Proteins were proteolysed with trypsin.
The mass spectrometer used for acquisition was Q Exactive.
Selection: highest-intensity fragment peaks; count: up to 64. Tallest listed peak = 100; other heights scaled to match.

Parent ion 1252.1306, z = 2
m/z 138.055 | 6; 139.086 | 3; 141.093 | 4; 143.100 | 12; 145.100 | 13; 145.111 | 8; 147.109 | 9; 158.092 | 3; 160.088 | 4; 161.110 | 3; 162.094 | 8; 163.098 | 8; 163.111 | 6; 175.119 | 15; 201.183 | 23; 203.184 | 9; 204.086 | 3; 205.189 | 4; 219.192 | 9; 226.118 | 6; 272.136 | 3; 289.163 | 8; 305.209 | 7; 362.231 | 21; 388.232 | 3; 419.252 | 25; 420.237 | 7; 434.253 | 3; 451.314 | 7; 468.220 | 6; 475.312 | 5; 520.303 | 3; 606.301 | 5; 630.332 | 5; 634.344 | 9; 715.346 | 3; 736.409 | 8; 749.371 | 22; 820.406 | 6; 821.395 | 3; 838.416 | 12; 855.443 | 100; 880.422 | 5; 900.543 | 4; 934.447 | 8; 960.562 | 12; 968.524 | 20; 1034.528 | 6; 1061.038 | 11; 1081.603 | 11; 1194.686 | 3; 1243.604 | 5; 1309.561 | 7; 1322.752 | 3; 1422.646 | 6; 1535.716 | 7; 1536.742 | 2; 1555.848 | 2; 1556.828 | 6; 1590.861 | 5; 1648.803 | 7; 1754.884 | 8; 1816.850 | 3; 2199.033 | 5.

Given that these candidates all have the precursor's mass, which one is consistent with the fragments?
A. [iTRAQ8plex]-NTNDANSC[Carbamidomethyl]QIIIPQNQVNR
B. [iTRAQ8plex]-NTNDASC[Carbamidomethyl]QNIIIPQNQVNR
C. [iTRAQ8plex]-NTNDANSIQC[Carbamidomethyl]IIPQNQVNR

A, namely [iTRAQ8plex]-NTNDANSC[Carbamidomethyl]QIIIPQNQVNR.

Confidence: very strong, 99%
Ion assignments: [(158.092, "y1-NH3"), (175.119, "y1"), (226.118, "internal PQ"), (272.136, "y2-NH3"), (289.163, "y2"), (305.209, "tag ion"), (388.232, "y3"), (419.252, "b1"), (468.220, "internal PQNQ"), (520.303, "b2"), (630.332, "y5"), (634.344, "b3"), (749.371, "b4"), (820.406, "b5"), (838.416, "y7-NH3"), (855.443, "y7"), (934.447, "b6"), (968.524, "y8"), (1081.603, "y9"), (1194.686, "y10"), (1243.604, "prec-NH3 2+"), (1309.561, "b9"), (1322.752, "y11"), (1422.646, "b10"), (1535.716, "b11"), (1648.803, "b12"), (1754.884, "y15")]